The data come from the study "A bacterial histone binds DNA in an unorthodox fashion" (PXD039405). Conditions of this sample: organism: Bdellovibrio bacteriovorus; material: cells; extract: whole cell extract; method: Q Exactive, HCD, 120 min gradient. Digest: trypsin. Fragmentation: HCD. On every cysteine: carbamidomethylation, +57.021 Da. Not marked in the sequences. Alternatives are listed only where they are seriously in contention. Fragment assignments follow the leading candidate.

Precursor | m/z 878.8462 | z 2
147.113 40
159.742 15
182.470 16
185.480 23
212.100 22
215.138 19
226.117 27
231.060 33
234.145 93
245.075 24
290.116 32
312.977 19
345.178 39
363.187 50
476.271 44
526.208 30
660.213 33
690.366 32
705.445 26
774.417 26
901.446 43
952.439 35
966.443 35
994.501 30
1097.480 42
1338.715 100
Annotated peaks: 147.113 = y1; 231.060 = b2; 234.145 = y2; 245.075 = int(DE); 345.178 = y3-H2O; 363.187 = y3; 476.271 = y4; 660.213 = b6; 690.366 = y6; 966.443 = y8; 1097.480 = y9
Best hit: DDEGNEMEM(+15.99)DVIESK - firm, 98%
Mods: oxidation on M9
Molecular formula: C68H109N17O33S2
Theoretical neutral mass: 1755.6815 Da
Precursor mass error: -2.1 ppm
Explained intensity: 50%
Bonds covered: 8 of 14
Taxon: Bdellovibrio bacteriovorus
Precursor neutral mass: 1755.678 Da